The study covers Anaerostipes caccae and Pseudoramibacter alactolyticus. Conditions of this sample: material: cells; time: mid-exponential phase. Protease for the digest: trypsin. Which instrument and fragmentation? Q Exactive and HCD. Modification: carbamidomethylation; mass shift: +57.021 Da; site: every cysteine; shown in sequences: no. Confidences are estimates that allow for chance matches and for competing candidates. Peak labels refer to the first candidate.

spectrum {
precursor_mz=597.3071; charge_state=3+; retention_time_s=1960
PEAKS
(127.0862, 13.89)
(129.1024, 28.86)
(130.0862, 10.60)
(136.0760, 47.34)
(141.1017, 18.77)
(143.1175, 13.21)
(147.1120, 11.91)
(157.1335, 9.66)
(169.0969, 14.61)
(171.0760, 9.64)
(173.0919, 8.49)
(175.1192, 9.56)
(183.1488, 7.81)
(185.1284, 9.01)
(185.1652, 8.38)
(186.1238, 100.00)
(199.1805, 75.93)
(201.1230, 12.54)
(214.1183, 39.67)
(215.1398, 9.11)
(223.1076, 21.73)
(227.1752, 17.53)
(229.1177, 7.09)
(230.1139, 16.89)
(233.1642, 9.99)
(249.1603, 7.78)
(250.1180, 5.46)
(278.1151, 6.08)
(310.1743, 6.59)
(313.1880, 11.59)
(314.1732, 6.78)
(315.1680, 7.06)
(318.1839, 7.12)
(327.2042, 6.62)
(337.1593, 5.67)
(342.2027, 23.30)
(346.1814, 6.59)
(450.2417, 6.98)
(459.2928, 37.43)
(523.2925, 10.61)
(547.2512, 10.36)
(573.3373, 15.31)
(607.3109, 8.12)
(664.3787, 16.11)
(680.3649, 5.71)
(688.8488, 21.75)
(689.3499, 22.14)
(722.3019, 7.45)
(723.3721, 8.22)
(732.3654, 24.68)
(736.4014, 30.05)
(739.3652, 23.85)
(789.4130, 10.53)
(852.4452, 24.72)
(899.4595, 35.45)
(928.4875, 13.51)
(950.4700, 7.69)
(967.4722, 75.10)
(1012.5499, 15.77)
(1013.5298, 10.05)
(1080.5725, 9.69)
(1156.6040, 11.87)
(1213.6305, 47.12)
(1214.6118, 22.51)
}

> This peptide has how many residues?
Peptide length = 16 residues.

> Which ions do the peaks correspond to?
y1-18 at 129.1024 | y1-17 at 130.0862 | imm(Y) at 136.0760 | y1 at 147.1120 | a2 at 186.1238 | internal LS at 201.1230 | b2 at 214.1183 | internal YN-28 at 250.1180 | internal YN at 278.1151 | b3-17 at 310.1743 | internal PSK at 313.1880 | internal GGSL at 315.1680 | b3 at 327.2042 | y7(2+) at 450.2417 | y4 at 459.2928 | y5 at 573.3373 | y11(2+) at 607.3109 | y12(2+) at 688.8488 | y12(2+) 13C at 689.3499 | y13(2+) at 732.3654 | y6 at 736.4014 | y7 at 899.4595 | y8 at 1012.5499 | y10 at 1156.6040 | y11 at 1213.6305

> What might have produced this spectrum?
{"NVLSYGGSLYYNPSKK": "fairly high, 90%"}

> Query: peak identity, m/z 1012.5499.
m/z 1012.5499 is due to y8, that is, the last 8 residues (LYYNPSKK), charge 1+.

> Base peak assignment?
The peak at m/z 186.1238 is assigned to a2, which represents the first 2 residues (NV), charge 1+, minus CO.

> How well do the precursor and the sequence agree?
We calculate m/z 597.3088, so the error is -2.9 ppm.

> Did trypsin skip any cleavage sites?
It contains 1, located after K15.